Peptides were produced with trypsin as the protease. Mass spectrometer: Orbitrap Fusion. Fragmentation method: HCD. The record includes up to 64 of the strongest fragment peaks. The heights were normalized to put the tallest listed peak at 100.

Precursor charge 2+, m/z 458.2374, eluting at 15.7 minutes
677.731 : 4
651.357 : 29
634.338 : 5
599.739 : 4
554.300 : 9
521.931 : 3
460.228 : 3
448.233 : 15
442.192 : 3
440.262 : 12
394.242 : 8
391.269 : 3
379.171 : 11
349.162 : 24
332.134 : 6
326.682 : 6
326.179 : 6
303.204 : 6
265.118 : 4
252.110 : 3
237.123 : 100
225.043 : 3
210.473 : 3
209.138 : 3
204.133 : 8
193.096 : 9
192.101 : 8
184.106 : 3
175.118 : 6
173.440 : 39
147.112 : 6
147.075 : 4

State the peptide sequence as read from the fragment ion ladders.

For the precursor at m/z 458.2374 in charge state 2+, the neutral mass is 914.460 Da.

y series, C-terminal end first, starting from the mass of water plus a proton (19.018):
y1 147.112: +128.094 = K
y2 204.133: +57.021 = G
y3 303.204: +99.071 = V
y4 440.262: +137.058 = H
y5 554.300: +114.038 = N
y6 651.357: +97.057 = P
From the last y ion up to MH+: 264.11 = a gap, perhaps T + Y

Combined: <gap 264.11>PNHVGK. These steps give only the mass of each gap.

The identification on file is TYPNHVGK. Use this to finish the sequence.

264.11 = TY (calculated 264.111)
Total: 914.461 Da calculated, 914.460 Da from the precursor.

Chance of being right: 99%
Explained peaks: y1 at 147.11, y2 at 204.13, a2 at 237.12, internal-NH at 252.11, b2 at 265.12, y3 at 303.20, y6++ at 326.18, internal-PNH at 349.16, y4 at 440.26, y5 at 554.30, y6-NH3 at 634.34, y6 at 651.36